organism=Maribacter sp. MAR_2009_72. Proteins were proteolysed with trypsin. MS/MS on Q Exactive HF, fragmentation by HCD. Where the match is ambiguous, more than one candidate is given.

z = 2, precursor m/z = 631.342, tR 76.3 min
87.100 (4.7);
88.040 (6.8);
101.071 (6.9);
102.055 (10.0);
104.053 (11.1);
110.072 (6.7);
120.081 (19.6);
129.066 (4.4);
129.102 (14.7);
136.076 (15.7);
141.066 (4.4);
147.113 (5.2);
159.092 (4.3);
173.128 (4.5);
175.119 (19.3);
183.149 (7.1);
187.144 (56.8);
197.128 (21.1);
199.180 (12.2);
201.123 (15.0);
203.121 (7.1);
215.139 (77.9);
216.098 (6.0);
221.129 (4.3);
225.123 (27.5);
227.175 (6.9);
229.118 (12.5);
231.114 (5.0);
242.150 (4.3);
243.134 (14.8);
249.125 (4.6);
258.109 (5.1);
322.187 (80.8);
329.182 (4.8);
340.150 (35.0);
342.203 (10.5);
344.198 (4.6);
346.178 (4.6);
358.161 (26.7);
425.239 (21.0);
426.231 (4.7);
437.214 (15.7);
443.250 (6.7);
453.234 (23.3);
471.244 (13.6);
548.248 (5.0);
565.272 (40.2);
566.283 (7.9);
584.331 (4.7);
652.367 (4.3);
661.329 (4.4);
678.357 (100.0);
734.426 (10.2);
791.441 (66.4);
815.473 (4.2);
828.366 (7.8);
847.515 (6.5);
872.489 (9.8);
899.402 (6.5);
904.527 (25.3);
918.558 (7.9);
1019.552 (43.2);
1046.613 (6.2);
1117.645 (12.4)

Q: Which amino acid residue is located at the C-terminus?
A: The residue is arginine (R).

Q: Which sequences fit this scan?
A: ELDLLLQDFR (secure)

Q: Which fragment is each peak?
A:
88.040 → imm. D
101.071 → imm. Q
102.055 → a1
120.081 → imm. F
175.119 → y1
199.180 → LL-CO internal
201.123 → LD-CO internal
215.139 → a2
225.123 → b2-H2O
227.175 → LL internal
229.118 → LD internal
242.150 → LQ internal
243.134 → b2
322.187 → y2
340.150 → b3-H2O
342.203 → LDL internal
358.161 → b3
437.214 → y3
443.250 → a4
453.234 → b4-H2O
471.244 → b4
548.248 → y4-NH3
565.272 → y4
584.331 → b5
661.329 → y5-NH3
678.357 → y5
791.441 → y6
904.527 → y7
1019.552 → y8

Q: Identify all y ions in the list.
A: y1, y2, y3, y4, y5, y6, y7 and y8.

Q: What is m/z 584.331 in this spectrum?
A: The signal at m/z 584.331 corresponds to b5, namely the first 5 residues (ELDLL), charge 1+.

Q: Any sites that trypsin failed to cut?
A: There are none.